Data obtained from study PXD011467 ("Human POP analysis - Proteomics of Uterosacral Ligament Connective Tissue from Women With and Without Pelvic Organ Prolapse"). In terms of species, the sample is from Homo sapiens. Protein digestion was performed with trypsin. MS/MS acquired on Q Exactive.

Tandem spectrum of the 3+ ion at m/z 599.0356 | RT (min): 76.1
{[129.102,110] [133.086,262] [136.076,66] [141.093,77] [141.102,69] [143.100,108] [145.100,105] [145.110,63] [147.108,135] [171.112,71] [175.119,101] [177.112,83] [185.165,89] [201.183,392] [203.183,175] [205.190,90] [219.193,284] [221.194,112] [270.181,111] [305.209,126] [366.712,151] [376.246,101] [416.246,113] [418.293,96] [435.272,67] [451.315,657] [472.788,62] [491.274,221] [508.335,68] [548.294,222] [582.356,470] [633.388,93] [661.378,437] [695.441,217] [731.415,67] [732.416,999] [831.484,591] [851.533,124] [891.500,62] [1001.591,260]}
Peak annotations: 732.416 b5 | 451.315 y1 | 831.484 b6 | 582.356 y2 | 661.378 b4 | 1001.591 b8 | 548.294 b3 | 491.274 b2 | 695.441 y3 | 305.209 tag ion | 851.533 y5 | 270.181 internal VIG | 376.246 b1 | 633.388 a4 | 171.112 internal GL
Sequences that fit:
* [iTRAQ8plex]-ADGLAVIGVLMK[iTRAQ8plex] - 0.99
Mods: an iTRAQ 8-plex tag on the N-terminus and an iTRAQ 8-plex tag on K12; Calculated mass: 1794.0899 Da; Backbone bonds with an ion: 11 of 11; Source protein: Carbonic anhydrase 1 (CA1, P00915); Residues: 139-150; Species: Homo sapiens; Residues the ladder does not order: none